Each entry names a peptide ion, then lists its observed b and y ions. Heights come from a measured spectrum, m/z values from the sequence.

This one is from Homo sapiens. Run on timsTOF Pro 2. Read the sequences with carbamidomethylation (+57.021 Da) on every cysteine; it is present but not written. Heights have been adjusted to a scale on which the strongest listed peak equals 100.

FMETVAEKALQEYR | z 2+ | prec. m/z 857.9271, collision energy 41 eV
x=779.405, rel=100, assignment=y6;
x=595.283, rel=99, assignment=y4;
x=408.159, rel=97, assignment=b3;
x=708.367, rel=93, assignment=y5;
x=907.500, rel=91, assignment=y7;
x=509.206, rel=88, assignment=b4;
x=467.225, rel=86, assignment=y3;
x=1307.695, rel=79, assignment=y11;
x=808.355, rel=71, assignment=b7;
x=936.450, rel=64, assignment=b8;
x=1107.579, rel=64, assignment=y9;
x=338.182, rel=59, assignment=y2;
x=1036.542, rel=58, assignment=y8;
x=1206.648, rel=57, assignment=y10;
x=1436.738, rel=36, assignment=y12;
x=608.275, rel=33, assignment=b5;
x=679.312, rel=30, assignment=b6;
x=279.116, rel=16, assignment=b2

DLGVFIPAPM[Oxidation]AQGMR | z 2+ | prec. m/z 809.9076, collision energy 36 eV
x=974.455, rel=100, assignment=y9;
x=645.361, rel=64, assignment=b6;
x=532.277, rel=46, assignment=b5;
x=385.208, rel=34, assignment=b4;
x=229.118, rel=33, assignment=b2;
x=286.140, rel=31, assignment=b3;
x=806.365, rel=24, assignment=y7;
x=813.451, rel=18, assignment=b8;
x=742.413, rel=17, assignment=b7;
x=910.503, rel=15, assignment=b9;
x=1234.607, rel=14, assignment=y11;
x=1087.539, rel=4, assignment=y10

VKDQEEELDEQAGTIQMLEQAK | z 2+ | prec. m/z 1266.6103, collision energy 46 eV
x=1118.587, rel=100, assignment=y10;
x=600.299, rel=98, assignment=b5;
x=847.434, rel=92, assignment=y7;
x=719.376, rel=58, assignment=y6;
x=960.518, rel=44, assignment=y8;
x=1414.633, rel=25, assignment=b12

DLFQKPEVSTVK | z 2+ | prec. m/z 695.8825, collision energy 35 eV
x=759.425, rel=100, assignment=y7;
x=434.261, rel=68, assignment=y4;
x=957.504, rel=47, assignment=b8;
x=662.372, rel=40, assignment=y6;
x=504.245, rel=34, assignment=b4;
x=632.340, rel=33, assignment=b5;
x=533.329, rel=32, assignment=y5;
x=887.520, rel=30, assignment=y8;
x=1015.578, rel=28, assignment=y9;
x=376.187, rel=17, assignment=b3;
x=246.181, rel=13, assignment=y2;
x=1244.652, rel=13, assignment=b11;
x=1145.584, rel=12, assignment=b10;
x=1044.536, rel=11, assignment=b9;
x=1162.647, rel=6, assignment=y10

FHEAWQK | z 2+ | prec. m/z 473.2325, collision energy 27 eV
x=661.330, rel=100, assignment=y5;
x=285.135, rel=97, assignment=b2;
x=671.294, rel=48, assignment=b5;
x=414.177, rel=46, assignment=b3;
x=485.214, rel=45, assignment=b4;
x=798.389, rel=29, assignment=y6;
x=532.288, rel=28, assignment=y4;
x=461.251, rel=15, assignment=y3;
x=799.352, rel=15, assignment=b6;
x=275.171, rel=14, assignment=y2

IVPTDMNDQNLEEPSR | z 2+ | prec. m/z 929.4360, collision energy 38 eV
x=359.204, rel=100, assignment=y3;
x=972.474, rel=96, assignment=y8;
x=1201.544, rel=89, assignment=y10;
x=844.416, rel=85, assignment=y7;
x=730.373, rel=81, assignment=y6;
x=488.246, rel=75, assignment=y4;
x=1370.626, rel=64, assignment=b12;
x=310.213, rel=62, assignment=b3;
x=617.289, rel=58, assignment=y5;
x=1087.501, rel=54, assignment=y9;
x=1014.456, rel=48, assignment=b9;
x=526.287, rel=46, assignment=b5;
x=886.398, rel=44, assignment=b8;
x=1548.659, rel=31, assignment=y13;
x=1645.712, rel=31, assignment=y14;
x=657.328, rel=30, assignment=b6;
x=1332.585, rel=27, assignment=y11

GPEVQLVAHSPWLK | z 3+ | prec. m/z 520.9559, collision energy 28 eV
x=639.372, rel=100, assignment=y11^2;
x=703.893, rel=100, assignment=y12^2;
x=543.329, rel=49, assignment=y4;
x=511.251, rel=45, assignment=b5;
x=469.266, rel=44, assignment=y8^2;
x=1050.609, rel=37, assignment=y9;
x=525.808, rel=37, assignment=y9^2;
x=384.214, rel=33, assignment=y6^2;
x=558.296, rel=32, assignment=b11^2;
x=589.838, rel=30, assignment=y10^2;
x=767.420, rel=29, assignment=y6;
x=838.457, rel=28, assignment=y7;
x=284.124, rel=28, assignment=b3;
x=419.732, rel=26, assignment=y7^2;
x=630.361, rel=21, assignment=y5;
x=937.525, rel=15, assignment=y8;
x=723.404, rel=14, assignment=b7;
x=446.276, rel=12, assignment=y3;
x=752.420, rel=6, assignment=y13^2;
x=260.197, rel=5, assignment=y2

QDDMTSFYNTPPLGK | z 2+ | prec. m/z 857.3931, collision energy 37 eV
x=612.372, rel=100, assignment=y6;
x=359.120, rel=85, assignment=b3;
x=825.308, rel=73, assignment=b7;
x=511.324, rel=61, assignment=y5;
x=726.414, rel=54, assignment=y7;
x=988.372, rel=48, assignment=b8;
x=1203.462, rel=48, assignment=b10;
x=1102.415, rel=47, assignment=b9;
x=1123.578, rel=45, assignment=y10;
x=1224.626, rel=45, assignment=y11;
x=889.478, rel=41, assignment=y8;
x=414.271, rel=40, assignment=y4;
x=591.208, rel=40, assignment=b5;
x=490.160, rel=38, assignment=b4;
x=1036.546, rel=37, assignment=y9;
x=244.093, rel=34, assignment=b2;
x=1510.652, rel=30, assignment=b13

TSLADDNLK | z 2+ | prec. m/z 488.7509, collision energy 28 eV
x=675.331, rel=100, assignment=y6;
x=788.415, rel=82, assignment=y7;
x=604.294, rel=21, assignment=y5;
x=717.305, rel=17, assignment=b7;
x=488.235, rel=15, assignment=b5;
x=489.267, rel=14, assignment=y4;
x=603.262, rel=10, assignment=b6;
x=875.447, rel=10, assignment=y8;
x=302.171, rel=6, assignment=b3